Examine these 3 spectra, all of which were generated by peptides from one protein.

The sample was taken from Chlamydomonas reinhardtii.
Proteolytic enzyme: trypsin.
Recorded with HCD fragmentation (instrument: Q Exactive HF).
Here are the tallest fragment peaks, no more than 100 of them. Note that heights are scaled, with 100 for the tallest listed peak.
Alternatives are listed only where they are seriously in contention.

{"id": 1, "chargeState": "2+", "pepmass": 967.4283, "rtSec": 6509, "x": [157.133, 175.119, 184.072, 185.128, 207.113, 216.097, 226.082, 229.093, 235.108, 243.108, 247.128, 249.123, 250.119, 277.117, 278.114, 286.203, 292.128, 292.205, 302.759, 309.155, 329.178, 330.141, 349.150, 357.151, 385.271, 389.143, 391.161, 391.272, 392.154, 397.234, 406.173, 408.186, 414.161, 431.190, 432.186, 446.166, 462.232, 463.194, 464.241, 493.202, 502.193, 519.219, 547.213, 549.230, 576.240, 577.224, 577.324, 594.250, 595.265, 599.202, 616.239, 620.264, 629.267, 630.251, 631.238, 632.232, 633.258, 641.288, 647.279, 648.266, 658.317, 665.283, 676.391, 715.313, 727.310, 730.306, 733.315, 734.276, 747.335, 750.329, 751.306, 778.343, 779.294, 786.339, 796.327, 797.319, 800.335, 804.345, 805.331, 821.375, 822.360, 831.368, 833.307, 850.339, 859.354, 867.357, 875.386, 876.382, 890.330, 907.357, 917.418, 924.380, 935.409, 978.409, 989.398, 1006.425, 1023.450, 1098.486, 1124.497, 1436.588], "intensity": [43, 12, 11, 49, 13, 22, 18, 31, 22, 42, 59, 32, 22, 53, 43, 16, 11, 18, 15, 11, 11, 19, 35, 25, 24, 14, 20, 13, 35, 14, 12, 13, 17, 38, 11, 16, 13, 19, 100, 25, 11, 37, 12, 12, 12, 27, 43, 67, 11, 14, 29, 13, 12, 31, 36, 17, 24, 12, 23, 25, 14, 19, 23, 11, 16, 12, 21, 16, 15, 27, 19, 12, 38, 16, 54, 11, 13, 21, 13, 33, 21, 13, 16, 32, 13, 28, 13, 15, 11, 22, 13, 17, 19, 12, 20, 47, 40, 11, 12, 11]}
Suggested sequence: FENQNYAGVTTNNYALD
Posterior probability: 0.99
Runners-up: none close
Peak identities:
mz,ion
247.128,y(2)
249.123,a(2)
277.117,b(2)
292.128,YAG internal
330.141,TNN internal
349.150,NYA internal
357.151,NQN internal
391.161,b(3)
392.154,NNY internal
406.173,QNY internal
431.190,TTNN internal
462.232,NYAL internal
463.194,NNYA internal
493.202,TNNY internal
502.193,b(4)-NH3
519.219,b(4)
595.265,y(5)
616.239,b(5)-NH3
633.258,b(5)
779.294,b(6)-NH3
796.327,b(6)
850.339,b(7)-NH3
867.357,b(7)
907.357,b(8)-NH3
924.380,b(8)
1006.425,b(9)-NH3
1023.450,b(9)
1124.497,b(10)
1436.588,b(13)-NH3

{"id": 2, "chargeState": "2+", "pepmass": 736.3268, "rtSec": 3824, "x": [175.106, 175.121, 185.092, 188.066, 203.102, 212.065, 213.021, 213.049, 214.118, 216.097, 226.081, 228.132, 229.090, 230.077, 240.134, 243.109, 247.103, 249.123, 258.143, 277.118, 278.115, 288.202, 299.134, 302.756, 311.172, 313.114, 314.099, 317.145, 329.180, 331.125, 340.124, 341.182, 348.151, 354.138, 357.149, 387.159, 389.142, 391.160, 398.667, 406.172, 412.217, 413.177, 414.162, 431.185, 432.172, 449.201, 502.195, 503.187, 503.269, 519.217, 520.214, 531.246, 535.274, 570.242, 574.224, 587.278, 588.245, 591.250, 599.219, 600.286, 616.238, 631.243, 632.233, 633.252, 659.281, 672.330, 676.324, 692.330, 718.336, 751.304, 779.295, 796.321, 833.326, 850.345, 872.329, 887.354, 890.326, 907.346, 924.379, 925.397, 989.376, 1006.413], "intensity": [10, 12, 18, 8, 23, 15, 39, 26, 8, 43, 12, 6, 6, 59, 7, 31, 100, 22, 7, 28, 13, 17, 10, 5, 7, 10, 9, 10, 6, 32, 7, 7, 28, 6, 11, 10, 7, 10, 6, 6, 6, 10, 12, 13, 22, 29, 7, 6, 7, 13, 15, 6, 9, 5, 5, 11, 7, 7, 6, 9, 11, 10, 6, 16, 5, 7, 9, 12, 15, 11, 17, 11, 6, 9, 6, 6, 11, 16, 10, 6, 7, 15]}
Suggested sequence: FENQNYAGVTTNN
Posterior probability: 0.99
Runners-up: none close
Peak identities:
mz,ion
175.106,TT-CO internal
185.092,TT-H2O internal
203.102,TT internal
216.097,TN internal
228.132,AGV internal
230.077,y(2)-NH3
240.134,GVT-H2O internal
243.109,NQ internal
247.103,y(2)
249.123,a(2)
258.143,GVT internal
277.118,b(2)
278.115,NY internal
299.134,TTN-H2O internal
317.145,TTN internal
329.180,AGVT internal
331.125,y(3)-NH3
348.151,y(3)
357.149,NQN internal
391.160,b(3)
406.172,QNY internal
431.185,y(4)-H2O
432.172,y(4)-NH3
449.201,y(4)
502.195,b(4)-NH3
519.217,b(4)
520.214,NQNY internal
531.246,y(5)-NH3
587.278,y(6)-H2O
616.238,b(5)-NH3
676.324,y(7)
779.295,b(6)-NH3
796.321,b(6)
850.345,b(7)-NH3
907.346,b(8)-NH3
924.379,b(8)
1006.413,b(9)-NH3

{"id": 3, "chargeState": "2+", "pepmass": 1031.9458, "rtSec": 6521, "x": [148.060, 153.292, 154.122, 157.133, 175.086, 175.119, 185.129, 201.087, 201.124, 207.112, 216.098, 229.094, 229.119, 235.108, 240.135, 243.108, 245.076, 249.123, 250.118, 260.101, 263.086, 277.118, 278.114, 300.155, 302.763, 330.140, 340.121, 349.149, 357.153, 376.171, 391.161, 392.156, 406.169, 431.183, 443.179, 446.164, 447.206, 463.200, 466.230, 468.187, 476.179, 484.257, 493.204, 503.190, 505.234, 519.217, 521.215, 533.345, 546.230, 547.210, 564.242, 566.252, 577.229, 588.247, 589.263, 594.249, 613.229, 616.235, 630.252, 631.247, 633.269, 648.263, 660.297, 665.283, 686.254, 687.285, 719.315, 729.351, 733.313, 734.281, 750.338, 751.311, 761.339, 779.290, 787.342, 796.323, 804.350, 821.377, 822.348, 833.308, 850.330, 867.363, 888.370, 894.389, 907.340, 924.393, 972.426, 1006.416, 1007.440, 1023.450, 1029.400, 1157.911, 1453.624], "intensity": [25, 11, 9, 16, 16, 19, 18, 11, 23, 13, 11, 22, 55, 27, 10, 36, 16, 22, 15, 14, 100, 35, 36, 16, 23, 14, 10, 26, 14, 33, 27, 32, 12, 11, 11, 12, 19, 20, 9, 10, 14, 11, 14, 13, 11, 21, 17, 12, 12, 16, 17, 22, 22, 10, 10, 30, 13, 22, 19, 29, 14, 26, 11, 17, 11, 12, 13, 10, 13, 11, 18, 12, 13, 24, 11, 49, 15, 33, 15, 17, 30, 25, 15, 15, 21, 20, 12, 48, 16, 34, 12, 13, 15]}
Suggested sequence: FENQNYAGVTTNNYALDE
Posterior probability: 0.99
Runners-up: none close
Peak identities:
mz,ion
148.060,y(1)
245.076,y(2)-H2O
249.123,a(2)
263.086,y(2)
277.118,b(2)
300.155,ALD internal
330.140,TNN internal
349.149,NYA internal
357.153,NQN internal
376.171,y(3)
391.161,b(3)
392.156,NNY internal
406.169,QNY internal
447.206,y(4)
493.204,TNNY internal
519.217,b(4)
616.235,b(5)-NH3
633.269,b(5)
779.290,b(6)-NH3
796.323,b(6)
850.330,b(7)-NH3
867.363,b(7)
924.393,b(8)
1006.416,b(9)-NH3
1023.450,b(9)
1453.624,b(13)

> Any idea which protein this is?
Photosystem I reaction center subunit IV, chloroplastic (PSAE, P12352).

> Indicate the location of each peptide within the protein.
FENQNYAGVTTNN (75-87), FENQNYAGVTTNNYALD (75-91), FENQNYAGVTTNNYALDE (75-92).

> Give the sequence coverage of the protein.
Sequence coverage is 19% (18 of 97 residues).